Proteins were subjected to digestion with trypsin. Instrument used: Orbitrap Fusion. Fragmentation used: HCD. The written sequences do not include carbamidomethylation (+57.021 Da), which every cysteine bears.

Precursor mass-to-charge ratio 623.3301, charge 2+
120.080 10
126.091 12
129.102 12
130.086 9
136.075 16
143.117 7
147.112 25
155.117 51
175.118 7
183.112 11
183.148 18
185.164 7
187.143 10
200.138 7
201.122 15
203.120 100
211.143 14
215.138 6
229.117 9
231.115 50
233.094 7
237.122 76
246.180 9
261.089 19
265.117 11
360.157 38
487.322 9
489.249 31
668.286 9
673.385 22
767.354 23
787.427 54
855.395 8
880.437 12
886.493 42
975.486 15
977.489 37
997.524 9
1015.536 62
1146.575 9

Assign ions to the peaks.
- 147.11: y1
- 246.18: y2
- 487.32: y4
- 673.39: y6
- 787.43: y7
- 886.49: y8
- 1015.54: y9
- 1146.58: y10
- 231.12: b2
- 360.16: b3
- 129.10: y1-H2O
- 130.09: y1-NH3
- 997.52: y9-H2O
- 203.12: a2
- 201.12: int(EV-CO)
- 229.12: int(EV)
- 233.09: int(ME-CO)
- 261.09: int(ME)

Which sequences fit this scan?
- VMEVNGEQLVK 99%

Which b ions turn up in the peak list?
b2 and b3.

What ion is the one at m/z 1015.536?
The ion y9 gives the peak at m/z 1015.536; it corresponds to the last 9 residues (EVNGEQLVK), charge 1+.

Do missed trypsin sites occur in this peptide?
Missed sites: 0.